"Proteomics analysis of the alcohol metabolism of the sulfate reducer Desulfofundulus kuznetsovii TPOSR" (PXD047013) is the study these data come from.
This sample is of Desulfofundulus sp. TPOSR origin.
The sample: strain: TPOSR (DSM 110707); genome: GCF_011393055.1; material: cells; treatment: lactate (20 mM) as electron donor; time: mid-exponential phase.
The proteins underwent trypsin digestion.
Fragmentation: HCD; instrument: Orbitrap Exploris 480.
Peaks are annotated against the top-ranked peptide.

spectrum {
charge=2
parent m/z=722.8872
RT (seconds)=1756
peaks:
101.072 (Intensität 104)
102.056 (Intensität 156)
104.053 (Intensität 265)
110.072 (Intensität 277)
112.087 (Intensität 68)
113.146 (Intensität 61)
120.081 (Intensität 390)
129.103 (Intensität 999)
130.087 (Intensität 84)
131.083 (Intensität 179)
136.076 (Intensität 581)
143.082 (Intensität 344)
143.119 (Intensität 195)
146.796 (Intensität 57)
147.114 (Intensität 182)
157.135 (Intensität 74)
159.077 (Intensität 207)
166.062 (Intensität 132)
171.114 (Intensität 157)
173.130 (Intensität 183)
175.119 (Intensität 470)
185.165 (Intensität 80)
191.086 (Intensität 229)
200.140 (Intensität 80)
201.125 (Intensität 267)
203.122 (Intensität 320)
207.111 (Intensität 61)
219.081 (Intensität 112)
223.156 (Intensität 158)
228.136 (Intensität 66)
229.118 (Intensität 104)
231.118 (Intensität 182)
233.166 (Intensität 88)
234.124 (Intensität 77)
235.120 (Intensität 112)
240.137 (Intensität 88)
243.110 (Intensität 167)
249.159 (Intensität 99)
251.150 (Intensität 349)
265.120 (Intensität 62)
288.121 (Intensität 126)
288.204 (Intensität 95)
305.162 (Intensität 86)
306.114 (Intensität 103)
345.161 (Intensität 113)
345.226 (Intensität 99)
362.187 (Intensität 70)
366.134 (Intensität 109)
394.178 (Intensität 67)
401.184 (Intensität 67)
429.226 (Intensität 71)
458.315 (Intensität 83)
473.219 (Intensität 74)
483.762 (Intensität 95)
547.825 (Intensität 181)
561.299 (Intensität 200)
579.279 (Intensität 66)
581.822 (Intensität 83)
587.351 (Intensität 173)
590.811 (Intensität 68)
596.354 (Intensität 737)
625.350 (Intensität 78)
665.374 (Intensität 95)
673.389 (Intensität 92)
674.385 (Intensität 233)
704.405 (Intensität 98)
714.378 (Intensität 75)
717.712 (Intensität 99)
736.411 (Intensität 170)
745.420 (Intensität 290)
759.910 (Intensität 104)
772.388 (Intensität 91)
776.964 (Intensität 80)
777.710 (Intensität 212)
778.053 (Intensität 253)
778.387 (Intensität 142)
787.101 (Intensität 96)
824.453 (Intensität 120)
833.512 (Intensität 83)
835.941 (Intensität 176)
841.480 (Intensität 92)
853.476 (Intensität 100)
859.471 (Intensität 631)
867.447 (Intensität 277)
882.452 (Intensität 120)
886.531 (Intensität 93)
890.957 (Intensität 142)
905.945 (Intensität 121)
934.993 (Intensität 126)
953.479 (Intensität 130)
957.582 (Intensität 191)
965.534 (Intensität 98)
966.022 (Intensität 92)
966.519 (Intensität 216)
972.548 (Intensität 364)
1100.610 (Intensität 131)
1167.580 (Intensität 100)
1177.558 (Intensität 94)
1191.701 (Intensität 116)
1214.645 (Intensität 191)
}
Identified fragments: 859.471 -> y8; 175.119 -> y1; 972.548 -> y9; 203.122 -> a2; 745.420 -> y7; 867.447 -> b8-NH3; 104.053 -> M immonium; 674.385 -> y6; 561.299 -> y5; 1214.645 -> y11; 231.118 -> b2; 102.056 -> E immonium; 1100.610 -> y10; 953.479 -> b9-H2O; 288.121 -> internal SEA; 345.161 -> b3; 101.072 -> Q immonium; 345.226 -> y3; 714.378 -> precursor-NH3++; 473.219 -> b4; 112.087 -> R-NH3 immonium
Best hit: MVNQLNALSEAVR, very strong
Modified residues: none
Formula: C60H105N19O20S
Calculated monoisotopic mass: 1443.7504 Da
Share of listed intensity explained: 27%
Precursor neutral mass: 1443.760 Da
Residues the ladder does not order: M1-V2, S9-E10, A11-V12